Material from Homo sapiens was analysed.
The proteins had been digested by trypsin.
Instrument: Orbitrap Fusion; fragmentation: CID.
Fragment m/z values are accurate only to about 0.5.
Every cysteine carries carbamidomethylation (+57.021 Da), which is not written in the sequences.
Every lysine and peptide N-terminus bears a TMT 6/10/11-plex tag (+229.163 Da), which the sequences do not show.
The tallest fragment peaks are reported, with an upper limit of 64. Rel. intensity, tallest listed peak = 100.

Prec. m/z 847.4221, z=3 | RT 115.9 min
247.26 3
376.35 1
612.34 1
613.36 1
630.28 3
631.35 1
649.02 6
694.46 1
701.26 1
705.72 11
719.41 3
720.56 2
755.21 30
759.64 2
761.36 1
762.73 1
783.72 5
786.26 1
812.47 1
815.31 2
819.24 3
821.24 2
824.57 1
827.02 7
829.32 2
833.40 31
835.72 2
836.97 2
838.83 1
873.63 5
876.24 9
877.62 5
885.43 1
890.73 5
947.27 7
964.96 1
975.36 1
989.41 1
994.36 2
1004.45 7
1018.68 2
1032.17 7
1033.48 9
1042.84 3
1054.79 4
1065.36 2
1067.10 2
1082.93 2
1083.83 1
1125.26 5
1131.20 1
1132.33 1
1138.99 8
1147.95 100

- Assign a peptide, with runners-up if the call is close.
  IQAEHSESGQLVGVDLNTGEPM
Posterior probability: 99%

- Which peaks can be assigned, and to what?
  247.26 y2
876.24 y8
1032.17 y10
649.02 b10(2+)
705.72 b11(2+)
755.21 b12(2+)
833.40 b14(2+)
890.73 b15(2+)
947.27 b16(2+)
1054.79 b18(2+)
1147.95 b20(2+)
630.28 y6-18
631.35 y6-18 M+1